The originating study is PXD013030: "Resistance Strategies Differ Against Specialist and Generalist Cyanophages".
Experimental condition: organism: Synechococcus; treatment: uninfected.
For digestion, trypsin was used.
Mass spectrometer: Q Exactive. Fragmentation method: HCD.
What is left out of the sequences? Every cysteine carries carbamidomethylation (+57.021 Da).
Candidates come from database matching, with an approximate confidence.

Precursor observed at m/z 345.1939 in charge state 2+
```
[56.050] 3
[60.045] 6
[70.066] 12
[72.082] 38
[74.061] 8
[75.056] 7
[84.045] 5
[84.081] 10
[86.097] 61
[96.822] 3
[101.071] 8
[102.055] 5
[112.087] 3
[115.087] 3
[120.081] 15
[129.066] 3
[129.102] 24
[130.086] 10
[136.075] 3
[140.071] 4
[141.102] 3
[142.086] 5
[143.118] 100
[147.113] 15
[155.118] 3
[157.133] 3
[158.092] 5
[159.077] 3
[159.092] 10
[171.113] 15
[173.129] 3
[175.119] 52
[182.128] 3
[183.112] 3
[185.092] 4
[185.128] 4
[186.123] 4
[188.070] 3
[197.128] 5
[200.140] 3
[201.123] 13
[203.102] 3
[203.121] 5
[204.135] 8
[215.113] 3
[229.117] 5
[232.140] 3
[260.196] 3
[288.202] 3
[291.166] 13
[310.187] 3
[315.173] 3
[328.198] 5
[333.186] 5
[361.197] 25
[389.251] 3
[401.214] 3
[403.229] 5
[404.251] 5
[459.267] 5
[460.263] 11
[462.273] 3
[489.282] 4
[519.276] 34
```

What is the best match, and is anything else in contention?
GIDLSGK, high

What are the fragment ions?
60.045 is immonium S; 84.081 is immonium K-NH3; 86.097 is immonium L/I; 129.102 is y1-H2O; 130.086 is y1-NH3; 143.118 is a2; 147.113 is y1; 171.113 is b2; 173.129 is internal LS-CO; 183.112 is internal LS-H2O; 186.123 is y2-H2O; 201.123 is internal LS; 204.135 is y2; 229.117 is internal ID; 291.166 is y3; 404.251 is y4; 519.276 is y5